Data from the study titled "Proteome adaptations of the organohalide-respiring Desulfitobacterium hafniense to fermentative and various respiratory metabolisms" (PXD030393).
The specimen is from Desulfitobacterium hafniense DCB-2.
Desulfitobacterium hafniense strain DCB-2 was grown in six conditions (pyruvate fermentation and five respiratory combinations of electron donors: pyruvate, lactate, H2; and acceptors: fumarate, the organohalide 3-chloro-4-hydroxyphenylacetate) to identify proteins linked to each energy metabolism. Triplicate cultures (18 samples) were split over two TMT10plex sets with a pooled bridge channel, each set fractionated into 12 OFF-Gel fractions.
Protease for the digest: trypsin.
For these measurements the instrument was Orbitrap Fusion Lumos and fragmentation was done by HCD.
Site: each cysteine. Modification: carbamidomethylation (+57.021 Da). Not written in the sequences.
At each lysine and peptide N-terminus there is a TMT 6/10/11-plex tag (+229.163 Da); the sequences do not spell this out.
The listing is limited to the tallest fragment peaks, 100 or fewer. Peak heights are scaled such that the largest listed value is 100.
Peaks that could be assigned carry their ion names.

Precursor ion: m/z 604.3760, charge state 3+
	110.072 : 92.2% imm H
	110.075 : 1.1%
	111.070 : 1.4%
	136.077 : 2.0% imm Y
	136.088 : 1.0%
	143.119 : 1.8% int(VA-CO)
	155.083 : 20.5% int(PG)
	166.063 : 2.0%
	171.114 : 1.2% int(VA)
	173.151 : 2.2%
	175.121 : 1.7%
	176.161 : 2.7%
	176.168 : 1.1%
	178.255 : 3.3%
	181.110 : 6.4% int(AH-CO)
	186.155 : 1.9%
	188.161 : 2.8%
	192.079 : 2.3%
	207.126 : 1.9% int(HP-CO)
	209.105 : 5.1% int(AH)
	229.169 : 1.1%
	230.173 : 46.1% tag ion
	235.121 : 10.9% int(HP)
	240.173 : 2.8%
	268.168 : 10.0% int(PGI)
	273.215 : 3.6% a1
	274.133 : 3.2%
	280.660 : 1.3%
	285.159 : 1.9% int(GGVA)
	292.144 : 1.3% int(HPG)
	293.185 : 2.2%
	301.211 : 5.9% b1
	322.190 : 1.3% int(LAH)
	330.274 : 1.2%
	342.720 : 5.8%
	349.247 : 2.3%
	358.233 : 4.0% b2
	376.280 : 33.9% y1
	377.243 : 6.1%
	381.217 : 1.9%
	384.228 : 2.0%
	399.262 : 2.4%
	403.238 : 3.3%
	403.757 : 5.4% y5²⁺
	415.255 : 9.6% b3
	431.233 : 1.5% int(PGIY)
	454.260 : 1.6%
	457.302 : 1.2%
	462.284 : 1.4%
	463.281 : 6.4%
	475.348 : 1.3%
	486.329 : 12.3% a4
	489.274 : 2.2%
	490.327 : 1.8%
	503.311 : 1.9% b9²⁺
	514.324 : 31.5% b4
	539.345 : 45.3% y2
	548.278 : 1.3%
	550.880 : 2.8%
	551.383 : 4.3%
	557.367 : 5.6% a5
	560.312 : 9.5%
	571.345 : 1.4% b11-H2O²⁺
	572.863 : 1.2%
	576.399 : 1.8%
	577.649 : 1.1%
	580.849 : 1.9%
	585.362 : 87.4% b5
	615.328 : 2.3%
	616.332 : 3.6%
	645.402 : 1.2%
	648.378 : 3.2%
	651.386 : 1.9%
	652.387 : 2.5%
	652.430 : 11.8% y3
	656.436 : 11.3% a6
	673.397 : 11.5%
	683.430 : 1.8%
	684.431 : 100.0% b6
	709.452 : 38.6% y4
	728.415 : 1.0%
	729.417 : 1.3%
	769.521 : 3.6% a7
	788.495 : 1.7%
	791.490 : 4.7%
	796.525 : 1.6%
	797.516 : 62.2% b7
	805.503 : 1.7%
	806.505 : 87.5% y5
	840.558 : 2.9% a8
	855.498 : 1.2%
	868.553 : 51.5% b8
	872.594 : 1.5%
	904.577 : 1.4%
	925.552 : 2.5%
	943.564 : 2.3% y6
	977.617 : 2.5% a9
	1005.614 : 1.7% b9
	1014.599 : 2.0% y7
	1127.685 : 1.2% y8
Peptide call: AGGVAVLAHPGIYK
Est. probability: 99%
Modifications: only the fixed ones | Elemental formula: C79[13C]8H141N19[15N]2O20 | Mass error: +10.5 ppm | Bonds covered: 13 of 13 | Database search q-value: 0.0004 | From protein: PHP domain protein (Dhaf_3099, B8G061) | Location: 189-202 | Taxon: Desulfitobacterium hafniense | Observed mass: 1810.106 Da